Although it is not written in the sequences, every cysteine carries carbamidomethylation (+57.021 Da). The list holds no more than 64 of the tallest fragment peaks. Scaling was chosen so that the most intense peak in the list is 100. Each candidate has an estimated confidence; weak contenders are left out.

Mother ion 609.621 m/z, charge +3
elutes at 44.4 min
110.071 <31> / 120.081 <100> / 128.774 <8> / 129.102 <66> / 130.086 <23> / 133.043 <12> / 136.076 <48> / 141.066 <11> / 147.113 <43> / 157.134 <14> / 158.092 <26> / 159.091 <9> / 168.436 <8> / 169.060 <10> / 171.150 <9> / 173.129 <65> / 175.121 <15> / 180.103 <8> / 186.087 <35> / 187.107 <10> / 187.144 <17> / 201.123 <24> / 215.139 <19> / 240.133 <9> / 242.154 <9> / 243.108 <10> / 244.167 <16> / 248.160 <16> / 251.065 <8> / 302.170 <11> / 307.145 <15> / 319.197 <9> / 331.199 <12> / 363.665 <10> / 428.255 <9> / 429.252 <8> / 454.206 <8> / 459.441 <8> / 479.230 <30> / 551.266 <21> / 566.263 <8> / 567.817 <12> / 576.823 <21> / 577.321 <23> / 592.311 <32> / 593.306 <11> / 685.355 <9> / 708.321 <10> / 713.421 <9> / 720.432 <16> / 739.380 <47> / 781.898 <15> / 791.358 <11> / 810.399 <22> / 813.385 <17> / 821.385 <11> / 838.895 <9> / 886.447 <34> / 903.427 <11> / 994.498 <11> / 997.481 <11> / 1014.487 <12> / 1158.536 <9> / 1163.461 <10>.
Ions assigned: 147.11 is y1 +K | 319.20 is y3 +TA | 479.23 is y4 +C | 592.31 is y5 +I | 739.38 is y6 +F | 886.45 is y7 +F | 551.27 is y9^2 +SQ | 821.39 is y15^2 | 186.09 is b2 +NA | 243.11 is b3 +G | 454.21 is b5 +PN | 129.10 is y1-H2O | 130.09 is y1-NH3 | 201.12 is y2-NH3 | 302.17 is y3-NH3 | 997.48 is y8-NH3 | 169.06 is b2-NH3 | 158.09 is a2 | 120.08 is F immonium | 133.04 is C(cam) immonium
Call: NAGPNTNGSQFFICTAK, confident, 99%
Modified residues: only the fixed ones
Calculated mass: 1825.8417 Da
Backbone bonds with an ion: 10 of 16
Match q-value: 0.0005
Measured neutral mass: 1825.841 Da
Peptide ends: one end was not made by the enzyme

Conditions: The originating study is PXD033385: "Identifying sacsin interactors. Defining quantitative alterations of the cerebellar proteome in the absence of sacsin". Species listed for the study: Homo sapiens and Mus musculus. The sample: strain: C57BL/6; material: cerebellum; genotype: Sacs knockout; extract: whole tissue lysate (8 M urea); method: Orbitrap Exploris 480. Proteins were proteolysed with trypsin. The peptide ions were fragmented by HCD.